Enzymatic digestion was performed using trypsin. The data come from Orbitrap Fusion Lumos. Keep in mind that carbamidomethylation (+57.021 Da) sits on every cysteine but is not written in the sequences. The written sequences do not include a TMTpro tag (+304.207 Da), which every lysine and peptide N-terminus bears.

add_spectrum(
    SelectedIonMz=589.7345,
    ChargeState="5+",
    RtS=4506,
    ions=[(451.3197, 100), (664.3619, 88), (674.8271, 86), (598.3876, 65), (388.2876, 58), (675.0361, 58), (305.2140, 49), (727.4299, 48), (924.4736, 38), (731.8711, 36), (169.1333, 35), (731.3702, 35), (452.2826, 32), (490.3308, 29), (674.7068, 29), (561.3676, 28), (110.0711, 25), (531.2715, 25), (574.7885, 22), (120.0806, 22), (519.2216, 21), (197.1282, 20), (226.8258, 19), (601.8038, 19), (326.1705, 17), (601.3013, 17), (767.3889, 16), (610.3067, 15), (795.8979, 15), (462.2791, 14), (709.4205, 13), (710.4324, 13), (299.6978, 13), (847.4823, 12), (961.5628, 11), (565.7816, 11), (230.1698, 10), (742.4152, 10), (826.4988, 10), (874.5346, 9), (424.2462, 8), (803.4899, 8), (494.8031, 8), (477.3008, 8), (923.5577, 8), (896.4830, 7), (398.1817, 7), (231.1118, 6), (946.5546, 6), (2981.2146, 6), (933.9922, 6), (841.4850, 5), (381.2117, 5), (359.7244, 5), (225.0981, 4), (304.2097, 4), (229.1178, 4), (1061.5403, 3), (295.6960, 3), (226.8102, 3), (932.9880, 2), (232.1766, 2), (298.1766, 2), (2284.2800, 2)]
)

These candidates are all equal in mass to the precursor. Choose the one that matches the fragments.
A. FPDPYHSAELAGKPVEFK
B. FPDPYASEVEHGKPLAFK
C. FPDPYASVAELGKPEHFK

A (FPDPYHSAELAGKPVEFK). Counting the matched b and y ions gives 17 for A, 6 for B and 6 for C.

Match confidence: 0.99
Assignments:
H immonium	110.0711
F immonium	120.0806
internal PV-28	169.1333
internal PV	197.1282
internal HS	225.0981
internal VE	229.1178
y2^2+	299.6978
tag ion	305.2140
internal PVE	326.1705
internal PYH	398.1817
y1	451.3197
b1	452.2826
y5^2+	462.2791
internal GK	490.3308
b6^2+	531.2715
internal AGK	561.3676
b7-18^2+	565.7816
b7^2+	574.7885
y2	598.3876
b8-18^2+	601.3013
b8-18^2+ iso1	601.8038
b8^2+	610.3067
b3	664.3619
b13^3+	674.7068
b9^2+	674.8271
b13^3+ iso1	675.0361
y3-18	709.4205
y3	727.4299
b10^2+	731.3702
b10^2+ iso1	731.8711
y4	826.4988
a5	896.4830
y5	923.5577
b5	924.4736
b6	1061.5403